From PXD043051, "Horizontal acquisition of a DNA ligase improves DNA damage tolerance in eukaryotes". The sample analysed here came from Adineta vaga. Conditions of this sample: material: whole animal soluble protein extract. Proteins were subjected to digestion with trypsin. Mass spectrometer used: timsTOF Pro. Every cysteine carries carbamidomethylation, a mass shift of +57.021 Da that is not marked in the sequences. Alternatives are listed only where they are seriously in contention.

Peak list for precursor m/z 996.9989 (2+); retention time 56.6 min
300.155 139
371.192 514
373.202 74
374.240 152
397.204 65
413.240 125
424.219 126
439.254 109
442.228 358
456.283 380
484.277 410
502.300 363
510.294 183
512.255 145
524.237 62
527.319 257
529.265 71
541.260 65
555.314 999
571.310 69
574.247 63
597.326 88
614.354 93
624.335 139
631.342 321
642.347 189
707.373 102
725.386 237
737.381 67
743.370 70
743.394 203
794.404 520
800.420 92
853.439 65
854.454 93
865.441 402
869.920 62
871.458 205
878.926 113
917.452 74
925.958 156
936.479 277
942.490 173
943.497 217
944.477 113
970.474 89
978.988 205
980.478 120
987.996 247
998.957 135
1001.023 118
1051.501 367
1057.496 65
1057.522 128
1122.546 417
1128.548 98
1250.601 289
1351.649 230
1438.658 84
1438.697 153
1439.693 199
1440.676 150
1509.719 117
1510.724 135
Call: AALDLASTQADAAYEQVQK, 50%; or AALDIASTQADAAYEQVQK, 50%
Peak annotations, assuming the first:
300.155 → int ALD
371.192 → b4
374.240 → y3
413.240 → int ALDL
456.283 → a5
484.277 → b5
502.300 → y4
527.319 → a6
555.314 → b6
614.354 → a7
624.335 → b7-H2O
631.342 → y5
642.347 → b7
725.386 → b8-H2O
743.394 → b8
794.404 → y6
853.439 → b9-H2O
865.441 → y7
871.458 → b9
917.452 → y17-NH3^2
925.958 → y17^2
936.479 → y8
942.490 → b10
987.996 → precursor-H2O^2
1051.501 → y9
1057.522 → b11
1122.546 → y10
1128.548 → b12
1250.601 → y11
1351.649 → y12
1509.719 → y14
1510.724 → y14+i